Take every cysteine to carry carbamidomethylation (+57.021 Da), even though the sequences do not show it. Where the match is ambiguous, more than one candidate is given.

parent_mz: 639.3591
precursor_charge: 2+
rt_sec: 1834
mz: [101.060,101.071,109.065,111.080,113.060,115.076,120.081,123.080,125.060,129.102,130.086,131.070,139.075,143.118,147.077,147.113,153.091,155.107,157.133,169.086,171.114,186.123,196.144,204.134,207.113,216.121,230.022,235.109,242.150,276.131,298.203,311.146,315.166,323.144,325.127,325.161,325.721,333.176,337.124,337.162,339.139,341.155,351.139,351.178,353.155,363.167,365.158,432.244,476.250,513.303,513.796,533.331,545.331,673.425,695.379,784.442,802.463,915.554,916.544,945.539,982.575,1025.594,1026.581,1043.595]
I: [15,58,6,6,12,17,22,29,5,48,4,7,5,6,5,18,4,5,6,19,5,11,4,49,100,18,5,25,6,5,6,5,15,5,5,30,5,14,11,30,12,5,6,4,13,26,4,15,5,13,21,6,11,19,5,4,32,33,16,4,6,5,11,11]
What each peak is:
101.07 → imm Q
120.08 → imm F
129.10 → y1-H2O
130.09 → y1-NH3
147.11 → y1
186.12 → y2-H2O
204.13 → y2
207.11 → a2
235.11 → b2
242.15 → internal QI
276.13 → internal FQ
315.17 → y3-H2O
333.18 → y3
363.17 → b3
432.24 → y4
476.25 → b4
513.30 → y9-H2O++
513.80 → y9-NH3++
545.33 → y5
673.43 → y6
784.44 → y7-H2O
802.46 → y7
915.55 → y8
945.54 → b8
1025.59 → y9-H2O
1026.58 → y9-NH3
1043.60 → y9
Rank 1: SFQIEKLVEGK, 0.99
Elemental formula: C58H96N14O18
Precursor error: +0.7 ppm
Intensity explained: 63%
Bond coverage: 9 of 10
Protein's organism: Homo sapiens
Precursor neutral mass: 1276.704 Da

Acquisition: Species: Homo sapiens. Sample details: material: ejaculated spermatozoa. How were the ions fragmented? By HCD.